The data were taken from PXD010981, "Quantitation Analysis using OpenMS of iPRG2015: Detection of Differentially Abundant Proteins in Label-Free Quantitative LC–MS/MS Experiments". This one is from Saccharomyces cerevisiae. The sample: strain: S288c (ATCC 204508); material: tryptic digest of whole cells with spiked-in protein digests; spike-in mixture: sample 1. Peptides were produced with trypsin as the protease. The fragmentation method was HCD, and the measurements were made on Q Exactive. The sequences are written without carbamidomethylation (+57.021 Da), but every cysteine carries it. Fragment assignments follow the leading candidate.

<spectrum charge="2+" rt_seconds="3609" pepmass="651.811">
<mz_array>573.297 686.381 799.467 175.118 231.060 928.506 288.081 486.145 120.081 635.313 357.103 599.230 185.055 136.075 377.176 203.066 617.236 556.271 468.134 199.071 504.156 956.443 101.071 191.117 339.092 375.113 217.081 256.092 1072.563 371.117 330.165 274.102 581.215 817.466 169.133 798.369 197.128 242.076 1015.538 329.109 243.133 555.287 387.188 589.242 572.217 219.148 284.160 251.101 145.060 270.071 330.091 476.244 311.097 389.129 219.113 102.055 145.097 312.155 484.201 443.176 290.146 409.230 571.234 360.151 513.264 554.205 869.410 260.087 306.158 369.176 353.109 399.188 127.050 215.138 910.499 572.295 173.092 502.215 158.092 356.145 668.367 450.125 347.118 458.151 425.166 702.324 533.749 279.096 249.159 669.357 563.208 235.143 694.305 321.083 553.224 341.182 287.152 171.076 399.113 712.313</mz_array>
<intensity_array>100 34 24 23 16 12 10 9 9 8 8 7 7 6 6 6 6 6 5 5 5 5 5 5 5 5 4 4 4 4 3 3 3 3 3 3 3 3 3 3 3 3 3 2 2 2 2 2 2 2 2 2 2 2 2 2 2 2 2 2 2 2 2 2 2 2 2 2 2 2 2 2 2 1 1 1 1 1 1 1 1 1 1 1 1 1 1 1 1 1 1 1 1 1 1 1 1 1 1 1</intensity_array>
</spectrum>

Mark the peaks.
- y1, 175.118
- y2, 290.146
- y3, 377.176
- y4, 476.244
- y5, 573.297
- y6, 686.381
- y7, 799.467
- y8, 928.506
- y9, 1015.538
- y10, 1072.563
- b2, 231.060
- b3, 288.081
- b4, 375.113
- b5, 504.156
- b6, 617.236
- y1-NH3, 158.092
- y3-NH3, 360.151
- y5-H2O, 555.287
- y5-NH3, 556.271
- y6-H2O, 668.367
- y6-NH3, 669.357
- y8-H2O, 910.499
- b3-H2O, 270.071
- b4-H2O, 357.103
- b5-H2O, 486.145
- b6-H2O, 599.230
- b7-H2O, 712.313
- a2, 203.066
- a3, 260.087
- a4, 347.118
- a6, 589.242
- internal-GS-H2O, 127.050
- internal-GS, 145.060
- internal-PV-CO, 169.133
- internal-PV, 197.128
- internal-SE-H2O, 199.071
- internal-EL-CO, 215.138
- internal-SE, 217.081
- internal-EL, 243.133
- internal-GSE-H2O, 256.092
- internal-GSE, 274.102
- internal-PVS, 284.160
- internal-SEL-H2O, 312.155
- internal-SEL, 330.165
- internal-GSEL, 387.188
- internal-DGSE, 389.129
- internal-PVSD, 399.188
- imm E, 102.055

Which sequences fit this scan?
  DDGSELLPVSDR - confident, 99%

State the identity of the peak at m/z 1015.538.
What appears at m/z 1015.538 is y9, namely the last 9 residues (SELLPVSDR), charge 1+.

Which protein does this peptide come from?
ATP-dependent 6-phosphofructokinase subunit alpha (PFK1, P16861), residues 582 to 593.

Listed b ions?
b2, b3, b4, b5 and b6.